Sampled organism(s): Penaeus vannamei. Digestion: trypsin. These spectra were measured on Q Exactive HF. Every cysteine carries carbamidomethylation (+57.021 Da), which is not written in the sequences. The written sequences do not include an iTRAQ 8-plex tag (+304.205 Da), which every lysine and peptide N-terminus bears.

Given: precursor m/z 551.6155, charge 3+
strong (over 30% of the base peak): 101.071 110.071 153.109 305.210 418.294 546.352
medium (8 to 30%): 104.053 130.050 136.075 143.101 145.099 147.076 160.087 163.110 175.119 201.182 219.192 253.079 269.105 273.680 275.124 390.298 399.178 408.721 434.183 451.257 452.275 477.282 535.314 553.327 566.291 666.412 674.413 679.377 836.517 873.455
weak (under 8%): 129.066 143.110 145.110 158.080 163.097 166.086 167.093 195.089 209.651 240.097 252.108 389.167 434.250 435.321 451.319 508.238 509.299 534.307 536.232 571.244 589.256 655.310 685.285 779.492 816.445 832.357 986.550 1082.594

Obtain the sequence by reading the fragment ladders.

At charge 3+, a precursor m/z of 551.6155 gives a neutral mass of 1651.825 Da.

y fragments, read from the C-terminus, starting with one water and one proton (19.018):
y1 166.086: +147.068 = F
y3 434.183: +268.097 = maybe H + M; order not shown
y4 571.244: +137.061 = H
y5 685.285: +114.041 = N
y6 832.357: +147.072 = F
Taking the last y ion from MH+ leaves 820.47 = a gap that this step does not resolve

b series read N-terminus first; origin at a proton (1.007):
b1 418.294: +417.287 = L/I with the terminal +304.21
b2 546.352: +128.058 = Q
b3 674.413: +128.061 = Q
b ion 1082.594: +408.181 = a gap that this step does not resolve

Between the cleavages of b 674.413 and y 832.357, by the precursor mass: 147.07 = F

The steps fix LQQFFNH[268.097 Da]F, where a mass stands for residues that they leave open. L = Leu or Ile.

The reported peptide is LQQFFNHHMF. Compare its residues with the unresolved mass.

268.097: HM, 268.099 by calculation
Calculated mass 1651.824 Da; observed 1651.825 Da.

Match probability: 0.99
Labelled peaks:
imm(Q) 101.071
imm(M) 104.053
imm(H) 110.071
y1 166.086
cleaved tag 305.210
int. NHH 389.167
a1 390.298
int. FNH 399.178
b1 418.294
y3 434.183
int. FNHH 536.232
b2 546.352
y4 571.244
b3 674.413
y5 685.285
y6 832.357
b6 1082.594